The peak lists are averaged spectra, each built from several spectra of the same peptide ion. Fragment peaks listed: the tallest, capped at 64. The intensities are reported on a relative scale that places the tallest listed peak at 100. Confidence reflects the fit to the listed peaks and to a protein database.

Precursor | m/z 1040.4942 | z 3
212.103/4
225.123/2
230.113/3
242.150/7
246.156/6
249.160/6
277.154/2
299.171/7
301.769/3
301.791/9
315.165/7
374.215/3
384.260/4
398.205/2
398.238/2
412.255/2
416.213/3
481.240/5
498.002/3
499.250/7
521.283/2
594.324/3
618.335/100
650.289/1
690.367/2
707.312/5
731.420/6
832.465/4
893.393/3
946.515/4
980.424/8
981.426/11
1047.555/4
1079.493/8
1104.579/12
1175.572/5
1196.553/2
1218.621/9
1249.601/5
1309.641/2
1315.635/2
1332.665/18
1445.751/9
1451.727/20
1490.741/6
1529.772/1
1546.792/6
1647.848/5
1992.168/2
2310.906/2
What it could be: {"TGAALALDGAT[Phospho]FSSETTLNNGTNTIPFQAR": "40%", "TGAALALDGATFS[Phospho]SETTLNNGTNTIPFQAR": "25%", "TGAALALDGATFSS[Phospho]ETTLNNGTNTIPFQAR": "15%", "T[Phospho]GAALALDGATFSSETTLNNGTNTIPFQAR": "10%"}
Localization is not certain.
Ions assigned (first sequence):
212.103/4 b3-18
225.123/2 ?
230.113/3 b3
242.150/7 ?
246.156/6 y2
249.160/6 ?
277.154/2 ?
299.171/7 ?
301.769/3 ?
301.791/9 ?
315.165/7 ?
374.215/3 y3
384.260/4 ?
398.205/2 ?
398.238/2 ?
412.255/2 ?
416.213/3 ?
481.240/5 ?
498.002/3 ?
499.250/7 ?
521.283/2 y4
594.324/3 ?
618.335/100 y5
650.289/1 ?
690.367/2 ?
707.312/5 ?
731.420/6 y6
832.465/4 y7
893.393/3 ?
946.515/4 y8
980.424/8 ?
981.426/11 ?
1047.555/4 y9
1079.493/8 ?
1104.579/12 y10
1175.572/5 ?
1196.553/2 ?
1218.621/9 y11
1249.601/5 ?
1309.641/2 ?
1315.635/2 y12-17
1332.665/18 y12
1445.751/9 y13
1451.727/20 ?
1490.741/6 ?
1529.772/1 y14-17
1546.792/6 y14
1647.848/5 y15
1992.168/2 ?
2310.906/2 ?

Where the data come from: Sample origin: Escherichia coli. Fragmented using HCD.